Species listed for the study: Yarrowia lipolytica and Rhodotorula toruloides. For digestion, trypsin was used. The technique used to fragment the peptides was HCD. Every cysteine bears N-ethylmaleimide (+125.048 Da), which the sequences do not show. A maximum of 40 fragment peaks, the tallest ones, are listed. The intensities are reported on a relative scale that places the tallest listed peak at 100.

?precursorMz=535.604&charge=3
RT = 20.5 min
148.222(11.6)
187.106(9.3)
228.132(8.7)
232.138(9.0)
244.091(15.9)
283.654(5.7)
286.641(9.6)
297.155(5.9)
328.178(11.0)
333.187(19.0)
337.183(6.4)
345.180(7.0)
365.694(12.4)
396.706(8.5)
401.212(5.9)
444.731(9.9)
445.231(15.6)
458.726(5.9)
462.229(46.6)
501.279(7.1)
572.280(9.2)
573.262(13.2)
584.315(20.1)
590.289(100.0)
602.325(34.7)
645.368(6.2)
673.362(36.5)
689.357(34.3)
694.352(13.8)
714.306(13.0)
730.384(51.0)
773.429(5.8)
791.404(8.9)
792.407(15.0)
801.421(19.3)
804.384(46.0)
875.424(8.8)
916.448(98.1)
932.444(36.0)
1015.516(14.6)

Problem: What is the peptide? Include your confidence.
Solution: RISGSTAGADVQETGR (99%)

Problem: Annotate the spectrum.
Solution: 228.132: int. VQ | 232.138: y2 | 244.091: int. GAD | 286.641: y5-H2O^2 | 328.178: b7-H2O^2 | 333.187: y3 | 337.183: b7^2 | 345.180: y6^2 | 365.694: b8^2 | 401.212: b9^2 | 458.726: b10^2 | 462.229: y4 | 501.279: b5 | 572.280: y5-H2O | 573.262: y5-NH3 | 584.315: b6-H2O | 590.289: y5 | 602.325: b6 | 645.368: a7 | 673.362: b7 | 689.357: y6 | 730.384: b8 | 773.429: a9 | 801.421: b9 | 804.384: y7 | 875.424: y8 | 916.448: b10 | 932.444: y9 | 1015.516: b11

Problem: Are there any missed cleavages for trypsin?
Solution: Yes, 1: after R1.

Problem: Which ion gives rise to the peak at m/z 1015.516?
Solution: mz=1015.516; ion=b11; description=the first 11 residues (RISGSTAGADV), charge 1+